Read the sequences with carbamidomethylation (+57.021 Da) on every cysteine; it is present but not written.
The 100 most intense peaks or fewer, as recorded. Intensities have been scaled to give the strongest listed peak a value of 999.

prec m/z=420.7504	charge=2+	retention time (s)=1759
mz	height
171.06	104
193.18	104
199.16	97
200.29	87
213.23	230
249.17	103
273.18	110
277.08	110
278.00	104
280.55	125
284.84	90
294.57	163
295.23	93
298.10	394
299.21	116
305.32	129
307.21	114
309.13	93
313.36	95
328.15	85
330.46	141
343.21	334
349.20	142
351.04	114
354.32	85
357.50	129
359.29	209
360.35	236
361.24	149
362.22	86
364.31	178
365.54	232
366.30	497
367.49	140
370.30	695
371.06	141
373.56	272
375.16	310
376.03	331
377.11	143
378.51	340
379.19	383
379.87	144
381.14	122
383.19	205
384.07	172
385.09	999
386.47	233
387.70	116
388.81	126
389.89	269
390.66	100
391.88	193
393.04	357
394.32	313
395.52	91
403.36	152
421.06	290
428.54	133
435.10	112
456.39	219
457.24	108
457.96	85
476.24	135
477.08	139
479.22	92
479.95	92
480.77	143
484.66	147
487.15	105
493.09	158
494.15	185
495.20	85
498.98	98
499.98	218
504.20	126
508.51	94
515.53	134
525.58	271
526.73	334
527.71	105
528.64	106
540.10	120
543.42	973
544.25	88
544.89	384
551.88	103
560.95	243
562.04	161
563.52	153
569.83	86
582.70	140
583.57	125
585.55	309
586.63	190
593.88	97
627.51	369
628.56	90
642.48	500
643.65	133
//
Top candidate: TPVSLPAR
Match confidence: 95%
Elemental formula: C37H65N11O11
Monoisotopic mass: 839.4865 Da
Bond coverage: 5 of 7
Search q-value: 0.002
Cleavage: one end was not made by the enzyme
Annotation: a2 = 171.06; b2 = 199.16; b3 = 298.10; y3 = 343.21; y7^2 = 370.30; b4 = 385.09; y4 = 456.39; y5 = 543.42; y5 isotope = 544.25; y6 = 642.48; y6 isotope = 643.65

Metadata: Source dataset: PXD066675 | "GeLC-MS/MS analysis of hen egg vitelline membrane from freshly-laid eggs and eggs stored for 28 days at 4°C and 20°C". Sample: Gallus gallus. The peptides result from digestion with trypsin. Note that the instrument was LTQ Orbitrap Velos. Expect fragment mass errors of up to 0.5 m/z.